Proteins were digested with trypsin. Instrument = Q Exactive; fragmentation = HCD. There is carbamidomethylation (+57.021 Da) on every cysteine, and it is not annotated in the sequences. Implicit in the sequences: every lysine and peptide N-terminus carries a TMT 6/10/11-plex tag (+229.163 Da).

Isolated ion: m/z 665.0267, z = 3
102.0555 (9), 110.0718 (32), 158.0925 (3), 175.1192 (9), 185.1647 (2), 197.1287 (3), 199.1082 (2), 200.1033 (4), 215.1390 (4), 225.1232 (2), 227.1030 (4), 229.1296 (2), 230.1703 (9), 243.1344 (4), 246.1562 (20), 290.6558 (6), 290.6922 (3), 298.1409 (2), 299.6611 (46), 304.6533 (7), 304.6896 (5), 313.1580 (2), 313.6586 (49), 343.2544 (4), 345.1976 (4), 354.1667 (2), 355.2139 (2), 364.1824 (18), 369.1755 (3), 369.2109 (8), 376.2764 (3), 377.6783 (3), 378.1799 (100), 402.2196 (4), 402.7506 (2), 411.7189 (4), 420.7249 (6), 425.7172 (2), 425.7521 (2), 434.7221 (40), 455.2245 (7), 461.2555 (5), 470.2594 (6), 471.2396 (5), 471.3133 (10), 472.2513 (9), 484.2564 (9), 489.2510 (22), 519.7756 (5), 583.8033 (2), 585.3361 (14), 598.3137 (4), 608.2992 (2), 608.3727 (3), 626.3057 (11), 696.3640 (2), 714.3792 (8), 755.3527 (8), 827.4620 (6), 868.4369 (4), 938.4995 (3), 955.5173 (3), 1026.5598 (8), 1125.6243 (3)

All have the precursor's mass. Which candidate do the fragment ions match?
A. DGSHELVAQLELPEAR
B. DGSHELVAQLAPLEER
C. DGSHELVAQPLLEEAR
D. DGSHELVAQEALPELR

Choice A, DGSHELVAQLELPEAR.

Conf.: 99%
Fragment matches: 102.0555 = E immonium; 110.0718 = H immonium; 158.0925 = y1-NH3; 175.1192 = y1; 199.1082 = int. PE-CO; 200.1033 = int. AQ; 215.1390 = int. EL-CO; 225.1232 = int. EL-H2O; 227.1030 = int. PE; 229.1296 = y2-NH3; 230.1703 = intact tag; 243.1344 = int. EL; 246.1562 = y2; 298.1409 = int. PEA; 304.6533 = b4-H2O^2+; 313.6586 = b4^2+; 345.1976 = b1; 369.1755 = b5-H2O^2+; 378.1799 = b5^2+; 402.2196 = b2; 425.7172 = b6-H2O^2+; 434.7221 = b6^2+; 455.2245 = y4-NH3; 461.2555 = a3; 471.2396 = b3-H2O; 472.2513 = y4; 484.2564 = b7^2+; 489.2510 = b3; 519.7756 = b8^2+; 583.8033 = b9^2+; 585.3361 = y5; 598.3137 = a4; 608.2992 = b4-H2O; 626.3057 = b4; 696.3640 = y6-H2O; 714.3792 = y6; 755.3527 = b5; 827.4620 = y7; 868.4369 = b6; 938.4995 = y8-NH3; 955.5173 = y8; 1026.5598 = y9; 1125.6243 = y10